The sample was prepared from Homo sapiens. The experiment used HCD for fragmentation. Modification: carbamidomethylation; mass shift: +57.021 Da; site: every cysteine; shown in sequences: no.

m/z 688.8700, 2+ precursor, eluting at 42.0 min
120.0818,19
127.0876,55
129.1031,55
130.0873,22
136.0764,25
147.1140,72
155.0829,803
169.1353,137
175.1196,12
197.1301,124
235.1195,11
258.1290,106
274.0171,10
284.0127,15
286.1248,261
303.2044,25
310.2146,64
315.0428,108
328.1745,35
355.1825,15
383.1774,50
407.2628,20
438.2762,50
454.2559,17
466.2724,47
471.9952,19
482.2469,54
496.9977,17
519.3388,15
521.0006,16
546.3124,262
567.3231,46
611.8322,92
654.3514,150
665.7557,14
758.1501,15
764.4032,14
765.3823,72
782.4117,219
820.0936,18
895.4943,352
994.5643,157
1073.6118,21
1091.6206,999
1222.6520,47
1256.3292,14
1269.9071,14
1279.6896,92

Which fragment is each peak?
mz,ion
127.0876,a(2)
129.1031,y(1)-H2O
130.0873,y(1)-NH3
136.0764,immonium Y
147.1140,y(1)
155.0829,b(2)
169.1353,internal PV-CO
197.1301,internal PV
258.1290,a(3)
286.1248,b(3)
303.2044,y(3)
310.2146,internal PVI
328.1745,internal MPV
355.1825,a(4)
383.1774,b(4)
438.2762,internal PVIQ
466.2724,y(4)
482.2469,b(5)
546.3124,y(10)++
567.3231,y(5)
611.8322,y(11)++
654.3514,y(6)
764.4032,y(7)-H2O
765.3823,y(7)-NH3
782.4117,y(7)
895.4943,y(8)
994.5643,y(9)
1073.6118,y(10)-H2O
1091.6206,y(10)
1222.6520,y(11)
1279.6896,y(12)

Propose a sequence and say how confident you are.
PGMPVIQSTYGVK
Confidence: 99%

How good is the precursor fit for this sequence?
Error +6.2 ppm vs. calculated m/z 688.8658.

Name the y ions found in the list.
y1, y3, y4, y5, y6, y7, y8, y9, y10, y11 and y12.

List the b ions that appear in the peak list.
b2, b3, b4 and b5.